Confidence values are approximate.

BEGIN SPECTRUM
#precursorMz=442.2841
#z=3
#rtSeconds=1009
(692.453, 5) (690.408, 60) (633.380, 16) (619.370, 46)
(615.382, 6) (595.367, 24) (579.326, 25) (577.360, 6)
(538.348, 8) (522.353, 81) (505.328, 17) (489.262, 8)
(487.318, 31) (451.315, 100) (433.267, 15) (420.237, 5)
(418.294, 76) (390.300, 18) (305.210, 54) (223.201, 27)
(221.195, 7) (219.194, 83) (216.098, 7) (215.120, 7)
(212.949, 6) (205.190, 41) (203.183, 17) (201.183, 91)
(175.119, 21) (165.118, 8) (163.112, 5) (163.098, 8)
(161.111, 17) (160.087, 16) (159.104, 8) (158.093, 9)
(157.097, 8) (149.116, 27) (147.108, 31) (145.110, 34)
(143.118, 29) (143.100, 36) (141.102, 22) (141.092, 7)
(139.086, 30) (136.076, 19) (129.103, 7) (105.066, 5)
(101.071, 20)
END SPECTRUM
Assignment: (itraq8)-LSQGIAK(itraq8) (confidence 98%)
Formula: C45[13C]14H105N15[15N]2O16
Precursor error: -2.3 ppm
Intensity explained: 39%
Bonds covered: 6 of 6
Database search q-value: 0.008
Source protein: Ubiquinol-cytochrome c reductase core protein 2a (A0A3Q1FGR6)
Location: 315-321
Species: Acanthochromis polyacanthus
Measured neutral mass: 1323.830 Da
Peak labels: 451.315 = y1 +K(itraq8), 522.353 = y2 +A, 692.453 = y4 +GI, 418.294 = b1 +(itraq8)-L, 505.328 = b2 +S, 633.380 = b3 +Q, 690.408 = b4 +G, 487.318 = b2-H2O, 615.382 = b3-H2O, 390.300 = a1, 101.071 = imm Q, 305.210 = whole tag

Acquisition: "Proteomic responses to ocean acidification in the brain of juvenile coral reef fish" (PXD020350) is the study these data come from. The sample was sourced from Acanthochromis polyacanthus. Recorded for this sample: material: whole brain; time: juvenile, 5 weeks old; extract: protein, tryptic peptides, SCX fractionated; mixed channels: control and elevated CO2 (short-term, long-term, inter-generational) for sensitive and tolerant parental phenotypes. Digestion enzyme: trypsin. The spectra were recorded on Q Exactive HF.